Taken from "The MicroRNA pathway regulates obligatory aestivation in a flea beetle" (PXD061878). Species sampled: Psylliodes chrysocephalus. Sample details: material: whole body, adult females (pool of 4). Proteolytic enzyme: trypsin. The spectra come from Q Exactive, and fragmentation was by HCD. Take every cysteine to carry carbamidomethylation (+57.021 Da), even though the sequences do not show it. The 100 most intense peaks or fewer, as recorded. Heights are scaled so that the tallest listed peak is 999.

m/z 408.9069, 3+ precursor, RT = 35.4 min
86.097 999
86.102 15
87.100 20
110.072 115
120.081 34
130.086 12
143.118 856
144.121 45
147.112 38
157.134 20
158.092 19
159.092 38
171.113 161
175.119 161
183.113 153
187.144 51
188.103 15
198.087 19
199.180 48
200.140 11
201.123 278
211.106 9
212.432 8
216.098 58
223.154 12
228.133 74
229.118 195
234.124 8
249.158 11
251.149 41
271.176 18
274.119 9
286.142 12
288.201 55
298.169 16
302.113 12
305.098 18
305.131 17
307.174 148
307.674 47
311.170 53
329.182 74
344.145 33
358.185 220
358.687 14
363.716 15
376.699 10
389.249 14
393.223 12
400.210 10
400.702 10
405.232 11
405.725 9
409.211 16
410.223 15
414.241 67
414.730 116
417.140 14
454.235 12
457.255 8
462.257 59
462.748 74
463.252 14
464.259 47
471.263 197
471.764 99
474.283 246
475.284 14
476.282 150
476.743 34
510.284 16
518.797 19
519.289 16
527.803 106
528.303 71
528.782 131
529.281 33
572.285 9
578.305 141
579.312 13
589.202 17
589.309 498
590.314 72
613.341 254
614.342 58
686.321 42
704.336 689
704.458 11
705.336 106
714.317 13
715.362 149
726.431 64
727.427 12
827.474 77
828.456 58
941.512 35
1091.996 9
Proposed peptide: GLINTIHSLTR
Confidence: probable, 95%
Close rivals: n/a
Elemental formula: C53H93N17O16; Monoisotopic mass: 1223.6986 Da; Explained intensity: 58%; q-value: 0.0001; Protein: Cytochrome P450 (PSYICH_LOCUS5171, A0A9P0CLY5); Organism: Psylliodes chrysocephalus; Observed mass: 1223.699 Da; Residues whose order the peaks leave open: G1-L2, L9-T10
Interpreted peaks: 86.097 (L/I immonium); 87.100 (L/I immonium isotope); 110.072 (H immonium); 143.118 (a(2)); 144.121 (a(2) isotope); 158.092 (y(1)-NH3); 171.113 (b(2)); 175.119 (y(1)); 183.113 (SL-H2O internal); 188.103 (NT-CO internal); 198.087 (NT-H2O internal); 200.140 (IN-CO internal); 201.123 (SL internal); 216.098 (NT internal); 223.154 (IH-CO internal); 228.133 (IN internal); 251.149 (IH internal); 298.169 (y(5)-H2O(2+)); 307.174 (y(5)(2+)); 307.674 (y(5)(2+) isotope); 311.170 (INT-H2O internal); 329.182 (INT internal); 363.716 (y(6)(2+)); 389.249 (y(3)); 405.232 (y(7)-H2O(2+)); 405.725 (y(7)-NH3(2+)); 414.241 (y(7)(2+)); 462.257 (y(8)-H2O(2+)); 462.748 (y(8)-NH3(2+)); 463.252 (y(8)-NH3(2+) isotope); 471.263 (y(8)(2+)); 471.764 (y(8)(2+) isotope); 476.282 (y(4)); 518.797 (y(9)-H2O(2+)); 519.289 (y(9)-NH3(2+)); 527.803 (y(9)(2+)); 528.303 (y(9)(2+) isotope); 613.341 (y(5)); 614.342 (y(5) isotope); 726.431 (y(6)); 727.427 (y(6) isotope); 827.474 (y(7)); 941.512 (y(8))
Another precursor seems to contribute: AVDLLHNAAFR/3 at m/z 409.56, with 286.142 (b(3)); 393.223 (y(3)); 464.259 (y(4)); 578.305 (y(5)); 715.362 (y(6))